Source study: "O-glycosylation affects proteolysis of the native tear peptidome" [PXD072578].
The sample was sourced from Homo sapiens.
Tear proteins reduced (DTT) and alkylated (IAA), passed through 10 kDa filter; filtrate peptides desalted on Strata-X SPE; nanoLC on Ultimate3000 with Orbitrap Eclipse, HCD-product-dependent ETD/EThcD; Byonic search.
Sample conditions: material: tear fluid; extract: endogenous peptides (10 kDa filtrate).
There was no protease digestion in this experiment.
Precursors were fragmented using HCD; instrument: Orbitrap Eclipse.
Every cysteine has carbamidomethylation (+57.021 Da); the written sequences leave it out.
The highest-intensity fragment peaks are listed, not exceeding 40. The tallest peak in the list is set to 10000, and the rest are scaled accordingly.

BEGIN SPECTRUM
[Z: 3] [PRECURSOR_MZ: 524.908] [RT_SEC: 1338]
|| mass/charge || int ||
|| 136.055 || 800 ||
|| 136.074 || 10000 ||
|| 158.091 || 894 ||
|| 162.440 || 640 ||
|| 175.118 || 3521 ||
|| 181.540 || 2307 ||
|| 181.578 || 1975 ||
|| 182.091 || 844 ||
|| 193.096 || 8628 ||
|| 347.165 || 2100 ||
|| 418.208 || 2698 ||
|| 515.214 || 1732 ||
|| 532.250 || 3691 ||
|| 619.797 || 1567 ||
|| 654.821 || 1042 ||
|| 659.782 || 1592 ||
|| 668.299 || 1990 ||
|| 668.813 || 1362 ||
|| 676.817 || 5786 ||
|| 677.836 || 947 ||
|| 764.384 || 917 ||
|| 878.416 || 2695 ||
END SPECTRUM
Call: GYNTRATNYNAGDR
Estimated confidence: near certain
Other possibilities: nothing close
Mods: none
Chemical formula: C64H97N23O24
Share of listed intensity explained: 78%
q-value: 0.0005
Taxon: Homo sapiens
Measured neutral mass: 1571.702 Da
Order taken from the database: G1-Y2, T4-N8, G12-D13
Matched peaks:
y1: 175.12
y3: 347.17
y4: 418.21
y5: 532.25
y11++: 619.80
y12++: 676.82
b8: 878.42
y1-NH3: 158.09
y5-NH3: 515.21
y12-NH3++: 668.30
a2: 193.10
immonium Y: 136.07